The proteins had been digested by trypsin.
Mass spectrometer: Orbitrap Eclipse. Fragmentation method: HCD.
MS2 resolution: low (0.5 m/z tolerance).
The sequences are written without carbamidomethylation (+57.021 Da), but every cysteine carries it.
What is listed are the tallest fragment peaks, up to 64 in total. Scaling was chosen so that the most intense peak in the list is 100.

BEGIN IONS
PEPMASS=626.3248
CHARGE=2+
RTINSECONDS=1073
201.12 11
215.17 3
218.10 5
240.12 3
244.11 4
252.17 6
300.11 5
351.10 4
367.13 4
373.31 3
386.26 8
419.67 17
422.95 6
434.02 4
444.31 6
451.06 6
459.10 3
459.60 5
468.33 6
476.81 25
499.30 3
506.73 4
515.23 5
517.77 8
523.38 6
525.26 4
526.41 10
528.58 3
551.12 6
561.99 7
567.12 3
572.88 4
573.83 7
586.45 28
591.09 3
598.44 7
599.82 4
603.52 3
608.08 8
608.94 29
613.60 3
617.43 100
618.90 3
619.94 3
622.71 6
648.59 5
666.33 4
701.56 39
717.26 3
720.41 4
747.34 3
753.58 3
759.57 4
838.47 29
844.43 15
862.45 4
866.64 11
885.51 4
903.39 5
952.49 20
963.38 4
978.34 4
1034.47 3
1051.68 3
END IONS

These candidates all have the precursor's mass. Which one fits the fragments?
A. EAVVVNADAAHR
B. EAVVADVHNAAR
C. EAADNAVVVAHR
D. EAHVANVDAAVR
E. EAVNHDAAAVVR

EAVNHDAAAVVR (E). How many b and y ions match? 7 for A, 8 for B, 4 for C, 6 for D and 18 for E.

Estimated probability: 99%
Marked peaks: 373.31 (y_3 +VVR), 444.31 (y_4 +A), 586.45 (y_6 +AA), 701.56 (y_7 +D), 838.47 (y_8 +H), 419.67 (y_8^2+), 952.49 (y_9 +N), 476.81 (y_9^2+), 1051.68 (y_10 +V), 526.41 (y_10^2+), 201.12 (b_2 +EA), 300.11 (b_3 +V), 666.33 (b_6 +NHD), 720.41 (b_7-17), 862.45 (b_9-17), 386.26 (a_4), 617.43 (precursor-18^2+)